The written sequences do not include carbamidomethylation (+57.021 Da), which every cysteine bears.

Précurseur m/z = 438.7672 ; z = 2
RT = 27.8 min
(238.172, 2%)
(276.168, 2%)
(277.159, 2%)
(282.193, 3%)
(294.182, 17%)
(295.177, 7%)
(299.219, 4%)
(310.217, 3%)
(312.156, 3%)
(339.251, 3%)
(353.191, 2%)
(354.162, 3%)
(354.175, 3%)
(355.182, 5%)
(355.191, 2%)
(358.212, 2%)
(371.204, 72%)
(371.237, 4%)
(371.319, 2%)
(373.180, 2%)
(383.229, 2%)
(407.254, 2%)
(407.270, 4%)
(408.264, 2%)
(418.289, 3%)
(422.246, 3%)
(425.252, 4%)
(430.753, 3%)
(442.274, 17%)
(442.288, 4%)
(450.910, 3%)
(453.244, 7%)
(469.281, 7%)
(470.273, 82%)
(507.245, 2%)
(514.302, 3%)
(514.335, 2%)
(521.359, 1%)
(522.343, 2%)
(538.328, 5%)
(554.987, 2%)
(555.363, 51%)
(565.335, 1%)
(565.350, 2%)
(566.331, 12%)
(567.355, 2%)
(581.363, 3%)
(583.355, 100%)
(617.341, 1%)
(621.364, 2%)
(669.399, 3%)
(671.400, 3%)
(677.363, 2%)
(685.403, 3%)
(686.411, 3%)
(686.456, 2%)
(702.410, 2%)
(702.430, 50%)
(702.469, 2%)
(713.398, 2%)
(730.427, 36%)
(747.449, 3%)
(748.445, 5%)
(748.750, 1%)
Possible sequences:
1. RVDVLFK (almost certain)
Modifications: none | Elemental formula: C41H69N11O10 | Calculated mass: 875.5229 Da | Mass error: -3.5 ppm | Observed mass: 875.520 Da | Order taken from the database: R1-V2
Annotation:
277.16 y2-NH3
294.18 y2
353.19 b3-H2O
354.18 b3-NH3
371.20 b3
407.27 y3
453.24 b4-NH3
470.27 b4
555.36 a5
565.35 b5-H2O
566.33 b5-NH3
583.36 b5
621.36 y5
702.43 a6
713.40 b6-NH3
730.43 b6

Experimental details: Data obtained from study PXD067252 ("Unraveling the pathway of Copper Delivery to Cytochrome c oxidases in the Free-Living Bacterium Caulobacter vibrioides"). This sample is of Caulobacter vibrioides NA1000 origin. Sample conditions: strain: NA1000; material: whole cells. Digestion: trypsin. Instrument used: timsTOF Pro.